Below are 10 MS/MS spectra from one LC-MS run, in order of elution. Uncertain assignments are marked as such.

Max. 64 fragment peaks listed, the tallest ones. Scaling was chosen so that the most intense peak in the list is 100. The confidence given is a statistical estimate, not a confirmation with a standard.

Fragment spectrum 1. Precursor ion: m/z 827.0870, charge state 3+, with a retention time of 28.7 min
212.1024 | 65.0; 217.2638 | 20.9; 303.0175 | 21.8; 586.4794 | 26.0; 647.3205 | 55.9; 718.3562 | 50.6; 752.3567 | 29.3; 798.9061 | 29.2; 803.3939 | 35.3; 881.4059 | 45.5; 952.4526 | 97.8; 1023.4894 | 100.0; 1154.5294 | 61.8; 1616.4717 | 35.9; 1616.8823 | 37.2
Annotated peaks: 1023.49 -> y10, 952.45 -> y9, 212.10 -> b2, 1154.53 -> y11, 647.32 -> y6, 718.36 -> y7, 881.41 -> y8
Best match: PNLKGTKTEQNLMAAYAGESQAR at M+1
Estimated confidence: 85%
Lower-ranked matches: -

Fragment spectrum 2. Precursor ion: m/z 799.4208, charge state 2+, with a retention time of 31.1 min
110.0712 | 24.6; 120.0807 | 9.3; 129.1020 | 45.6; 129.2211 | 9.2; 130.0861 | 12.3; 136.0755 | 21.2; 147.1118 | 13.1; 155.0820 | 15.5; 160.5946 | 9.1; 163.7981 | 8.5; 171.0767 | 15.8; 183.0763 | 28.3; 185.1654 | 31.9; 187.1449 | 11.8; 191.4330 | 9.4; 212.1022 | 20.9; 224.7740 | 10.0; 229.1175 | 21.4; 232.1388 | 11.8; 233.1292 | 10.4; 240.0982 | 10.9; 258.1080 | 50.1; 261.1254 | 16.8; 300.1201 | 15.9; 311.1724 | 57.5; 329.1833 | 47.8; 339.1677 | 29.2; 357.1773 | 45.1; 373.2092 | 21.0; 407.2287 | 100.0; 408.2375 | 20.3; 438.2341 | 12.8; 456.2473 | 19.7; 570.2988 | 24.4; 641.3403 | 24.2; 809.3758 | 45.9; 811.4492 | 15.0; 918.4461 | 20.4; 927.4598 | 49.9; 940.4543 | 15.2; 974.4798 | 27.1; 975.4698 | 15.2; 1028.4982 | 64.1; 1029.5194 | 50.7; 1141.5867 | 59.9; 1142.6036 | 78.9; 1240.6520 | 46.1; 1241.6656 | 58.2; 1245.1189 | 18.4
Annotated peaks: 407.23 -> y3, 1028.50 -> y10, 1141.59 -> y11, 1241.67 -> y12 isotope, 258.11 -> b3, 927.46 -> y9, 329.18 -> a4, 1240.65 -> y12, 129.10 -> y1-H2O, 357.18 -> b4, 339.17 -> b4-H2O, 183.08 -> b2-H2O, 570.30 -> y4, 136.08 -> imm(Y), 456.25 -> b5, 261.13 -> int YP, 147.11 -> y1, 438.23 -> b5-H2O, 130.09 -> y1-NH3, 240.10 -> b3-H2O, 233.13 -> int YP-CO
Best match: EAGVVLTGAGATYPYK at M+1
Estimated confidence: 99%
Lower-ranked matches: -

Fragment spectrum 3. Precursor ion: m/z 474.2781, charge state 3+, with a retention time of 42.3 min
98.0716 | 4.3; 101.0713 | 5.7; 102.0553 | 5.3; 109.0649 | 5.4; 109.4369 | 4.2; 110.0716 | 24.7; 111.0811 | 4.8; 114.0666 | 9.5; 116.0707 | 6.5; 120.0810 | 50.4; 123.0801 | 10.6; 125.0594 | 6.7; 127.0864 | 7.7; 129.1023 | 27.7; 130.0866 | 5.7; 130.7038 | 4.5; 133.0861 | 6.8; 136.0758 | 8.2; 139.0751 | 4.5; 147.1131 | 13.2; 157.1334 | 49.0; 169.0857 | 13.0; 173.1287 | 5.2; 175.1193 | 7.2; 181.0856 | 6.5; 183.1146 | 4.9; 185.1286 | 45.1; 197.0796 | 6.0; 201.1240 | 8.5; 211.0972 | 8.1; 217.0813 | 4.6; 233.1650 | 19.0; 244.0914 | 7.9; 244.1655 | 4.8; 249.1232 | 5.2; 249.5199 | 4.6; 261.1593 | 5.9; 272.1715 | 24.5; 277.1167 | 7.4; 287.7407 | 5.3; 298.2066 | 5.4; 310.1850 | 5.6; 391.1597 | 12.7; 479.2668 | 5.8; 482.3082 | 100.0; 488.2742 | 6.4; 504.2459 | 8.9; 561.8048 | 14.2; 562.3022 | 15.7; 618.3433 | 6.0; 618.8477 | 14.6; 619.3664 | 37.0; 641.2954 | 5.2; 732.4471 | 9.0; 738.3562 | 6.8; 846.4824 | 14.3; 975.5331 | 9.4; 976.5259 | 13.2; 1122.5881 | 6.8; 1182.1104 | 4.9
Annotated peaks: 482.31 -> y4, 120.08 -> imm(F), 157.13 -> a2, 185.13 -> b2, 619.37 -> y5, 110.07 -> imm(H), 272.17 -> y2, 233.17 -> int LF-CO, 562.30 -> y9++ isotope, 618.85 -> y10++ isotope, 846.48 -> y7, 561.80 -> y9++, 391.16 -> int FEN, 975.53 -> y8, 732.45 -> y6, 504.25 -> int LFEN, 244.09 -> int EN, 277.12 -> int FE, 175.12 -> y1, 1122.59 -> y9, 488.27 -> y8++, 618.34 -> y10++, 261.16 -> int LF, 479.27 -> y8-H2O++, 310.19 -> y5++, 298.21 -> b3, 102.06 -> imm(E), 249.12 -> int FE-CO
Best match: LALFENIHPIPR at M+1
Estimated confidence: 99%
Lower-ranked matches: -

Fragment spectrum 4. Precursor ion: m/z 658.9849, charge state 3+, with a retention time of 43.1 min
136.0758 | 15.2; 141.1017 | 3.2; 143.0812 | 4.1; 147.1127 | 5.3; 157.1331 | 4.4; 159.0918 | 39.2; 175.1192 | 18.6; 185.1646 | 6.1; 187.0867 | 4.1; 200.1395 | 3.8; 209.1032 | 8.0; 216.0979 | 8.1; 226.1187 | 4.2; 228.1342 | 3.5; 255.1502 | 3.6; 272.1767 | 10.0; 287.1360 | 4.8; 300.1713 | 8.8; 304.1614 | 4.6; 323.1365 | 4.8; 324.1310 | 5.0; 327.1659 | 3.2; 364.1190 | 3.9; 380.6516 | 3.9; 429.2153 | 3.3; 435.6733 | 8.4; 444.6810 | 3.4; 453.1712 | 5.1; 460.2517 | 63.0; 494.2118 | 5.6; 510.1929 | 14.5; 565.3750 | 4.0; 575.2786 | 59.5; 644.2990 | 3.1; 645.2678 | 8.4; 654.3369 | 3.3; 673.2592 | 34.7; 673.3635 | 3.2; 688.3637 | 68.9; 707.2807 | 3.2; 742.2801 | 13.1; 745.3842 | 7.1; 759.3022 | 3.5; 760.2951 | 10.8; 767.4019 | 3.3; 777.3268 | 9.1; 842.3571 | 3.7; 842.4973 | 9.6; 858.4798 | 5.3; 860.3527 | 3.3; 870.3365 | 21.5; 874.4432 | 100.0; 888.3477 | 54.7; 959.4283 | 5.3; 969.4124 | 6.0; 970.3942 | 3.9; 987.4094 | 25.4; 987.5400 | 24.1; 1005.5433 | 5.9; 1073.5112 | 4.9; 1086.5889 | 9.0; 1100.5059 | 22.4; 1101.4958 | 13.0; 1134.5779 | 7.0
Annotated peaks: 874.44 -> y7, 688.36 -> y6, 460.25 -> y4, 575.28 -> y5, 888.35 -> b8, 159.09 -> imm(W), 673.26 -> b6, 987.41 -> b9, 1100.51 -> b10, 870.34 -> b8-H2O, 175.12 -> y1, 136.08 -> imm(Y), 510.19 -> b5, 742.28 -> b7-H2O, 760.30 -> b7, 272.18 -> int LW-CO, 1086.59 -> y9, 300.17 -> int LW, 435.67 -> b8-H2O++, 645.27 -> a6, 216.10 -> int SQ, 209.10 -> b2, 969.41 -> b9-H2O, 494.21 -> b9++, 959.43 -> a9, 453.17 -> b4, 324.13 -> b3, 287.14 -> y2-NH3, 304.16 -> y2, 970.39 -> b9-NH3, 380.65 -> b7++, 200.14 -> int QV-CO, 228.13 -> int QV, 444.68 -> b8++, 860.35 -> a8, 429.22 -> y7-NH3++
Best match: AHDEGYSQVLWLDGVER at M+1
Estimated confidence: 99%
Lower-ranked matches: -

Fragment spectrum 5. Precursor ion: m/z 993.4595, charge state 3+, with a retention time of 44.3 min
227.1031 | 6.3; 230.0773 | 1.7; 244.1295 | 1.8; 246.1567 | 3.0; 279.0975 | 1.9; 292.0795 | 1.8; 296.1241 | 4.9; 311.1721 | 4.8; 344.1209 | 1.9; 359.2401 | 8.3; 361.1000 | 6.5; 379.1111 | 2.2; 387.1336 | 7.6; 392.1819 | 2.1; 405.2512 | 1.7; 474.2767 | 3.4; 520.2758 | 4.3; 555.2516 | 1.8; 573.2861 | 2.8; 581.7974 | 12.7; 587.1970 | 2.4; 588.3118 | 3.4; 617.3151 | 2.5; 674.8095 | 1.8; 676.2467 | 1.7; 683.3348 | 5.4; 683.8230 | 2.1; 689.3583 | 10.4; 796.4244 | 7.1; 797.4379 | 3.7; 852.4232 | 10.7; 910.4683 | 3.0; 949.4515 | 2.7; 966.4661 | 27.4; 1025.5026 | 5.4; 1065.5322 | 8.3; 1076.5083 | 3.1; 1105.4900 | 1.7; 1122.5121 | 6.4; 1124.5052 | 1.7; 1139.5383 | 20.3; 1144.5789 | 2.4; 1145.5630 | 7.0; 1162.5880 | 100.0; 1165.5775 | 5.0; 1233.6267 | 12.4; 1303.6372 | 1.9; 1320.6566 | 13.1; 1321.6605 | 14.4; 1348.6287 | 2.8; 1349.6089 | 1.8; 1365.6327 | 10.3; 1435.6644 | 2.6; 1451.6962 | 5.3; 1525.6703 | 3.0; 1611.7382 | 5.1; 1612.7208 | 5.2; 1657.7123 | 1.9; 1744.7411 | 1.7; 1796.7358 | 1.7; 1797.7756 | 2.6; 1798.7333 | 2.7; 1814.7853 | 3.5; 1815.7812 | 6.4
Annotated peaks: 1162.59 -> y10, 966.47 -> y8, 1139.54 -> b9, 1321.66 -> y12 isotope, 1320.66 -> y12, 581.80 -> y10++, 1233.63 -> y11, 852.42 -> y7, 689.36 -> y6, 1365.63 -> b11, 359.24 -> y3, 1065.53 -> y9, 387.13 -> int PEC(cam), 796.42 -> b6, 1145.56 -> y10-NH3, 361.10 -> int C(cam)MS-H2O, 1815.78 -> b15 isotope, 1122.51 -> b9-NH3, 227.10 -> int PE, 683.33 -> b5, 1025.50 -> b8, 1451.70 -> y13, 1611.74 -> y14, 311.17 -> int PVN, 520.28 -> b4, 1814.79 -> b15, 588.31 -> y5, 910.47 -> b7, 1525.67 -> b12, 246.16 -> y2, 573.29 -> y10-NH3++, 617.32 -> y11++, 1144.58 -> y10-H2O, 379.11 -> int C(cam)MS, 392.18 -> int LYD, 279.10 -> int YD, 344.12 -> int NDN, 1303.64 -> y12-NH3, 292.08 -> int C(cam)M, 674.81 -> b11-NH3++, 676.25 -> int PEC(cam)MSA, 405.25 -> b3, 230.08 -> int ND
Best match: KLYDYLNDNPEC(cam)MSAPVNYTNDIAR at M+2
Estimated confidence: 99%
Lower-ranked matches: -

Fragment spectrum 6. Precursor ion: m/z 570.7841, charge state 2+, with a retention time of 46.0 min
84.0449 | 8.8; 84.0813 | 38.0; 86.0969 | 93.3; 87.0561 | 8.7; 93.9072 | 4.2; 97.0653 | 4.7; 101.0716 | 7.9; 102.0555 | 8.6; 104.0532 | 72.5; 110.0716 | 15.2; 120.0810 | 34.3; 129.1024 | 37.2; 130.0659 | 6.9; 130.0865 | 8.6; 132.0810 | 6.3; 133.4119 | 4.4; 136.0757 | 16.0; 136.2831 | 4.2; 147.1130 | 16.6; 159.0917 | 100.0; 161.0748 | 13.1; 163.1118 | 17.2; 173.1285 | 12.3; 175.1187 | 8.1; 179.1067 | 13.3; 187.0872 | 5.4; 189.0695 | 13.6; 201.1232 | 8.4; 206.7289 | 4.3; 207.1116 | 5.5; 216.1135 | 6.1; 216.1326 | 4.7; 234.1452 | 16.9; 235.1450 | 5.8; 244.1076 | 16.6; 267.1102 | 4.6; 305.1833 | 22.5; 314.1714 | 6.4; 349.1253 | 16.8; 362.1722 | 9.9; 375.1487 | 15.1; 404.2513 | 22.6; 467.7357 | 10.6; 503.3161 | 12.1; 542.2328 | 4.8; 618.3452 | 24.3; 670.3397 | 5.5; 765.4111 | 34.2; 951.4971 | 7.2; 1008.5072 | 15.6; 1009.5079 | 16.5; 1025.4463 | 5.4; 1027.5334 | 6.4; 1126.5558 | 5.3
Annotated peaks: 159.09 -> imm(W), 104.05 -> imm(M), 84.08 -> imm(K-NH3), 129.10 -> y1-H2O, 120.08 -> imm(F), 765.41 -> y7, 618.35 -> y6, 404.25 -> y4, 305.18 -> y3, 234.15 -> y2, 147.11 -> y1, 244.11 -> int GW, 1009.51 -> y9 isotope, 1008.51 -> y9, 375.15 -> b3, 189.07 -> b2, 161.07 -> a2, 503.32 -> y5, 467.74 -> y8-NH3++, 362.17 -> int FDV, 130.09 -> y1-NH3, 951.50 -> y8, 314.17 -> int DVV, 216.11 -> int GW-CO, 216.13 -> y2-H2O
Best match: MGWFDVVASK at M+1
Estimated confidence: 99%
Lower-ranked matches: -

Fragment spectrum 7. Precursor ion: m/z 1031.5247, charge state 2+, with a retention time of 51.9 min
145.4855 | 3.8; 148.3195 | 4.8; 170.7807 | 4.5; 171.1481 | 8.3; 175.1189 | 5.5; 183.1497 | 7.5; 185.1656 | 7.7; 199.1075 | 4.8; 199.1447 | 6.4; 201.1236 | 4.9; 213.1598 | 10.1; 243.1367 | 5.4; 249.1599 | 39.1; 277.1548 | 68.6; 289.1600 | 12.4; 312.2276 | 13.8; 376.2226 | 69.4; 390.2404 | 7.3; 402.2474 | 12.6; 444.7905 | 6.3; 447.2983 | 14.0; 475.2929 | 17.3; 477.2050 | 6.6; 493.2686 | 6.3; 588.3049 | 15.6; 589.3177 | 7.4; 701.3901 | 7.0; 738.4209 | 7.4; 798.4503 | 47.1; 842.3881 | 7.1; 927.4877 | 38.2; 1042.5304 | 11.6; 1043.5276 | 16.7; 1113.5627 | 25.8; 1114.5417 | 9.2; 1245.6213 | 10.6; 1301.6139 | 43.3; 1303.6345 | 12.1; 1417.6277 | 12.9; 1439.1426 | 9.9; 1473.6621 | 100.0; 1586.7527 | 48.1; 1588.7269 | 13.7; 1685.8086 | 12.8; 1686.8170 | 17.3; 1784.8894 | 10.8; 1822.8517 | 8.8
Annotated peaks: 1473.66 -> y15, 376.22 -> b3, 277.15 -> b2, 1586.75 -> y16, 798.45 -> y8, 1301.61 -> y13, 249.16 -> a2, 927.49 -> y9, 1113.56 -> y11, 1686.82 -> y17 isotope, 475.29 -> b4, 1043.53 -> y10 isotope, 588.30 -> y6, 447.30 -> a4, 312.23 -> int IVV, 1685.81 -> y17, 402.25 -> y4, 289.16 -> y3, 1042.53 -> y10, 1784.89 -> y18, 213.16 -> int IV, 171.15 -> int VV-CO, 185.17 -> int IV-CO, 701.39 -> y7, 199.14 -> int VV, 175.12 -> y1
Best match: YIVVLGDGMADEPIGELGGR at M+1
Estimated confidence: 99%
Lower-ranked matches: -

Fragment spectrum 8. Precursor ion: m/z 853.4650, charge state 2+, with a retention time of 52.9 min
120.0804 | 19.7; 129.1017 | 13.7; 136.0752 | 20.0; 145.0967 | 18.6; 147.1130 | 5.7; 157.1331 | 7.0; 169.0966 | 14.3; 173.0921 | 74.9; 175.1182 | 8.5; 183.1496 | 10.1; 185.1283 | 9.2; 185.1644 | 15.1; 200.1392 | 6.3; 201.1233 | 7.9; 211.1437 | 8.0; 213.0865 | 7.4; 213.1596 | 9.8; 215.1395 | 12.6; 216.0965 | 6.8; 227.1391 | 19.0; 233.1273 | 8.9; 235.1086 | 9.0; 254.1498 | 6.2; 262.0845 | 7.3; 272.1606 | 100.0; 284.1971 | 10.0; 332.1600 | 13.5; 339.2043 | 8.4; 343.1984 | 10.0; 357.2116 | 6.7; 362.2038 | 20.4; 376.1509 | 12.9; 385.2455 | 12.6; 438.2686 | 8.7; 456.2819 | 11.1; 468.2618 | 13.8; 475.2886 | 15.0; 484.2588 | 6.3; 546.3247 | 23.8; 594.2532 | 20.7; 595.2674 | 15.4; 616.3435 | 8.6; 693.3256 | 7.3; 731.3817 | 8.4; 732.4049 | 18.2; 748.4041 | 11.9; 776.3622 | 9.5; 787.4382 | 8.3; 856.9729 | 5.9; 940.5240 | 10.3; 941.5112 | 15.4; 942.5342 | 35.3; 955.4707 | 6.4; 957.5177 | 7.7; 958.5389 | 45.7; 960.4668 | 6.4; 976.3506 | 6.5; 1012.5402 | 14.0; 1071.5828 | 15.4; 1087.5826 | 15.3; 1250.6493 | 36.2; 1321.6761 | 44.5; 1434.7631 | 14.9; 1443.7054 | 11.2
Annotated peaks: 272.16 -> b3, 173.09 -> b2, 958.54 -> y9, 1321.68 -> y12, 1250.65 -> y11, 546.32 -> y6, 362.20 -> y4, 136.08 -> imm(Y), 227.14 -> int P(ox)I, 145.10 -> a2, 732.40 -> y7, 941.51 -> y9-NH3, 1087.58 -> y10, 185.16 -> int VI-CO, 475.29 -> y5, 1434.76 -> y13, 129.10 -> y1-H2O, 385.25 -> b4, 456.28 -> b5, 940.52 -> y9-H2O, 284.20 -> int AVI, 343.20 -> int AIGT, 213.16 -> int VI, 185.13 -> int IA, 235.11 -> int AY, 438.27 -> b5-H2O, 157.13 -> int IA-CO, 216.10 -> int GTG, 484.26 -> int P(ox)IWA, 254.15 -> b3-H2O, 147.11 -> y1
Best match: TAVIAYEP(ox)IWAIGTGK
Estimated confidence: 40%
Lower-ranked matches: TAVIAYEPIW(ox)AIGTGK (prob. 30%)
The doubt is over which residue is modified.

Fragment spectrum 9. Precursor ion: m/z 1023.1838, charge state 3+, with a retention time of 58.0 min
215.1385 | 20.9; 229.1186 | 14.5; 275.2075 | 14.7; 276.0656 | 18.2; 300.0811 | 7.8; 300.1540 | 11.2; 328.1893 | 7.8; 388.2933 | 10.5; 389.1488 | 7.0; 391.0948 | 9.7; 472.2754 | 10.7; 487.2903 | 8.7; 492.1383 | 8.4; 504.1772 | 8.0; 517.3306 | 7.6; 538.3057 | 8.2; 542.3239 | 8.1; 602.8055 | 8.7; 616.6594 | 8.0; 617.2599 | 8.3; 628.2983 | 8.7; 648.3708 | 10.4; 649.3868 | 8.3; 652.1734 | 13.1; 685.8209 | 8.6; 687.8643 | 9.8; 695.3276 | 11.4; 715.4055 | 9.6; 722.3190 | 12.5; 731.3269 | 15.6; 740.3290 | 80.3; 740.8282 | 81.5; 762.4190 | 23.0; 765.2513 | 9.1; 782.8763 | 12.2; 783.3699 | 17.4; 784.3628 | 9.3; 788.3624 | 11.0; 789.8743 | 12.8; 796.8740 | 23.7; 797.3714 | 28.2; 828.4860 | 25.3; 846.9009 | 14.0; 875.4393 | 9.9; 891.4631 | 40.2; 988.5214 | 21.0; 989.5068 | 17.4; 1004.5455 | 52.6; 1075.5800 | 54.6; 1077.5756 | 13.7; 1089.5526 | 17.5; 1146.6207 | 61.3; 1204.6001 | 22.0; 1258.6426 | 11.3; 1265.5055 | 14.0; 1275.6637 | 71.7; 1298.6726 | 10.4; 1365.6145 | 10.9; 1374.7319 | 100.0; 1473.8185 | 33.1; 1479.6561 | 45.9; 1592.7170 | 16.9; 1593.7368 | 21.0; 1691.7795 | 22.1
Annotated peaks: 1374.73 -> y12, 740.83 -> b13++ isotope, 740.33 -> b13++, 1275.66 -> y11, 1146.62 -> y10, 1075.58 -> y9, 1004.55 -> y8, 1479.66 -> b13, 891.46 -> y7, 1473.82 -> y13, 797.37 -> b14++ isotope, 828.49 -> b8, 796.87 -> b14++, 762.42 -> y6, 1691.78 -> b15, 1204.60 -> b11, 988.52 -> b9, 215.14 -> b2, 276.07 -> int DC(cam), 1089.55 -> b10, 1592.72 -> b14, 731.33 -> b13-H2O++, 275.21 -> y2, 229.12 -> int DI, 1258.64 -> y11-NH3, 300.15 -> int VEA, 788.36 -> b14-NH3++, 472.28 -> b5, 388.29 -> y3, 648.37 -> y5, 687.86 -> y12++, 391.09 -> int DC(cam)D, 715.41 -> b7, 602.81 -> b11++, 492.14 -> int TDC(cam)D, 504.18 -> int DC(cam)DL, 328.19 -> int DLV, 517.33 -> y4, 389.15 -> int DIC(cam)
Best match: ITTGVKDIC(cam)TDC(cam)DLVVEAAIENMEIKK at M+2
Estimated confidence: 99%
Lower-ranked matches: -

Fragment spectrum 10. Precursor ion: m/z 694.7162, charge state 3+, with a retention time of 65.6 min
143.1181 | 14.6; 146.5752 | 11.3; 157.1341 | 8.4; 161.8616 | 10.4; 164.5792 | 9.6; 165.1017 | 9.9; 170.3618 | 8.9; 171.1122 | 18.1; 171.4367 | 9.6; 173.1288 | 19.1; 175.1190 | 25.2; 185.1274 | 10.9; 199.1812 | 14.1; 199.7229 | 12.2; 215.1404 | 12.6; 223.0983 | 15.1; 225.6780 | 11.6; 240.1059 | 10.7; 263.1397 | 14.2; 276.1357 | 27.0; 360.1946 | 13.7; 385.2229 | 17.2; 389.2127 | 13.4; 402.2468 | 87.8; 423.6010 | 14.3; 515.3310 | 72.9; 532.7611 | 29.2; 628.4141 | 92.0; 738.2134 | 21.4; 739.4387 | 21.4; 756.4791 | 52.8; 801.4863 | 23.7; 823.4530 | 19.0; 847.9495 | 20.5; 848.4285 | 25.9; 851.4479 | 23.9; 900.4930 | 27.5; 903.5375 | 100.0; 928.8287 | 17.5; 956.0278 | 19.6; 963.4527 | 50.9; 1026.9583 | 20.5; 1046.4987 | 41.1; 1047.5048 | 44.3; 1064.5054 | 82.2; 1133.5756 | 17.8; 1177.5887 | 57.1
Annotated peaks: 903.54 -> y8, 628.41 -> y6, 402.25 -> y4, 1064.51 -> b10, 515.33 -> y5, 1177.59 -> b11, 756.48 -> y7, 963.45 -> b9, 1047.50 -> b10-H2O isotope, 1046.50 -> b10-H2O, 532.76 -> b10++, 276.14 -> int FQ, 848.43 -> b8, 175.12 -> y1, 739.44 -> y7-NH3, 171.11 -> b2, 385.22 -> y4-NH3, 143.12 -> a2, 360.19 -> b7++, 215.14 -> int TI
Best match: VAYRGTAEDTIFQLLGGLR at M+2
Estimated confidence: 99%
Lower-ranked matches: -

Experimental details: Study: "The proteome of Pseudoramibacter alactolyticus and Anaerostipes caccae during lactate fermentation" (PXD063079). Species in the dataset: Anaerostipes caccae and Pseudoramibacter alactolyticus. The sample: material: cells; time: mid-exponential phase. For digestion, trypsin was used. The instrument was Q Exactive, and the fragmentation method was HCD.